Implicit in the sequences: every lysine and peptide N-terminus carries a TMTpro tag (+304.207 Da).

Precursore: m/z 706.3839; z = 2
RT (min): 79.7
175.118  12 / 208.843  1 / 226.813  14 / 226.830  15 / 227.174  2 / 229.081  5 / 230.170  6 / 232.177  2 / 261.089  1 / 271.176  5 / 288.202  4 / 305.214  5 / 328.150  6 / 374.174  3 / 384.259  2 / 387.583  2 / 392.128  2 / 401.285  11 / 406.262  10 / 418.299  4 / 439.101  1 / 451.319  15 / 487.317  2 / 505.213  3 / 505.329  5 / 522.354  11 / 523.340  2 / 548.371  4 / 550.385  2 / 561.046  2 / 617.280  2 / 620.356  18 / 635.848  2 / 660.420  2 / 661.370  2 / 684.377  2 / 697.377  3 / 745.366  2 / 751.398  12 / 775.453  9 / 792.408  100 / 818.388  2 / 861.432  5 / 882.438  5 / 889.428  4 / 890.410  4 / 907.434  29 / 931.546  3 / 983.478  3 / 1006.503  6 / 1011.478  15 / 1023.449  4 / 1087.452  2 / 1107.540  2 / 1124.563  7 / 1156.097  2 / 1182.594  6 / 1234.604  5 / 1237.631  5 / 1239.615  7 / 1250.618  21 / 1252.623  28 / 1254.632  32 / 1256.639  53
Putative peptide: TVN[+0.9840]MMELIR, almost certain
Modifications: deamidation on N3
Precursor error: -0.2 ppm
Matched intensity: 49%
Backbone bonds with an ion: 8 of 8
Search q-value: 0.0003
Neutral mass: 1410.753 Da
Stretches of unproven order: none
Interpreted peaks:
175.118  12 <y1> / 208.843  1 <?> / 226.813  14 <?> / 226.830  15 <?> / 227.174  2 <LI internal> / 229.081  5 <?> / 230.170  6 <?> / 232.177  2 <?> / 261.089  1 <ME internal> / 271.176  5 <y2-NH3> / 288.202  4 <y2> / 305.214  5 <whole tag> / 328.150  6 <?> / 374.174  3 <MEL internal> / 384.259  2 <y3-NH3> / 387.583  2 <?> / 392.128  2 <MME internal> / 401.285  11 <y3> / 406.262  10 <b1> / 418.299  4 <?> / 439.101  1 <?> / 451.319  15 <?> / 487.317  2 <b2-H2O> / 505.213  3 <MMEL internal> / 505.329  5 <b2> / 522.354  11 <?> / 523.340  2 <?> / 548.371  4 <?> / 550.385  2 <?> / 561.046  2 <?> / 617.280  2 <?> / 620.356  18 <b3> / 635.848  2 <?> / 660.420  2 <?> / 661.370  2 <y5> / 684.377  2 <?> / 697.377  3 <p-H2O++> / 745.366  2 <?> / 751.398  12 <b4> / 775.453  9 <?> / 792.408  100 <y6> / 818.388  2 <?> / 861.432  5 <?> / 882.438  5 <b5> / 889.428  4 <y7-H2O> / 890.410  4 <y7-NH3> / 907.434  29 <y7> / 931.546  3 <?> / 983.478  3 <a6> / 1006.503  6 <y8> / 1011.478  15 <b6> / 1023.449  4 <?> / 1087.452  2 <?> / 1107.540  2 <b7-NH3> / 1124.563  7 <b7> / 1156.097  2 <?> / 1182.594  6 <?> / 1234.604  5 <?> / 1237.631  5 <?> / 1239.615  7 <?> / 1250.618  21 <?> / 1252.623  28 <?> / 1254.632  32 <?> / 1256.639  53 <?>

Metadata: Enzymatic digestion was performed using trypsin. Which instrument? Orbitrap Fusion Lumos.